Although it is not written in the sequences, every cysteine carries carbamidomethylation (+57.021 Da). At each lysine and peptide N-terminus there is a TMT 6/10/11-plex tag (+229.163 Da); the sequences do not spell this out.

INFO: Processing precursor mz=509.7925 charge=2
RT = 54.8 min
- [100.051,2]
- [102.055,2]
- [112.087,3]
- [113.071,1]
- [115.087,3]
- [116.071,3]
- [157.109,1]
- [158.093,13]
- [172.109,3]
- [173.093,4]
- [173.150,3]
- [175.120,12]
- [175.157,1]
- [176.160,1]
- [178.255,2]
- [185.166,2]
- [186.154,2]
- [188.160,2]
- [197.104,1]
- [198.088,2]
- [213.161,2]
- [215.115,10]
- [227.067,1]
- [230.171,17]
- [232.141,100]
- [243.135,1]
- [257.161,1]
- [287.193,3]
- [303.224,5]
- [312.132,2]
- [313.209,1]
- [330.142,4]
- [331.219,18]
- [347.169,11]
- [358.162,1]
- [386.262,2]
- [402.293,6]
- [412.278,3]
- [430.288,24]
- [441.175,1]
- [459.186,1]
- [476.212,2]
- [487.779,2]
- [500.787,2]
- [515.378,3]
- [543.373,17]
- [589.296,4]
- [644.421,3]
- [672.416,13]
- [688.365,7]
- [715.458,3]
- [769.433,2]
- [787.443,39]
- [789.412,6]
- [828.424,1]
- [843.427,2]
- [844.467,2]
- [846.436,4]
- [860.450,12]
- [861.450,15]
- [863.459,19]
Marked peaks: 175.12 = y1, 232.14 = y2, 347.17 = y3, 476.21 = y4, 589.30 = y5, 688.37 = y6, 331.22 = b1, 430.29 = b2, 543.37 = b3, 672.42 = b4, 787.44 = b5, 844.47 = b6, 157.11 = y1-H2O, 158.09 = y1-NH3, 215.12 = y2-NH3, 330.14 = y3-NH3, 459.19 = y4-NH3, 412.28 = b2-H2O, 769.43 = b5-H2O, 303.22 = a1, 402.29 = a2, 515.38 = a3, 644.42 = a4, 500.79 = precursor-H2O(2+), 185.17 = internal VI-CO, 213.16 = internal VI, 243.14 = internal IE, 358.16 = internal IED, 102.06 = Imm-E, 112.09 = Imm-R-NH3, 230.17 = cleaved tag
Top candidate: TVIEDGR [99%]
Mods: only the fixed ones; Monoisotopic mass: 1017.5658 Da; Precursor mass error: +4.6 ppm; Taxon: Desulfitobacterium hafniense; Observed mass: 1017.570 Da

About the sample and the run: The sample under study is from Desulfitobacterium hafniense DCB-2. Cleavage enzyme: trypsin. Acquisition: HCD on Orbitrap Fusion Lumos.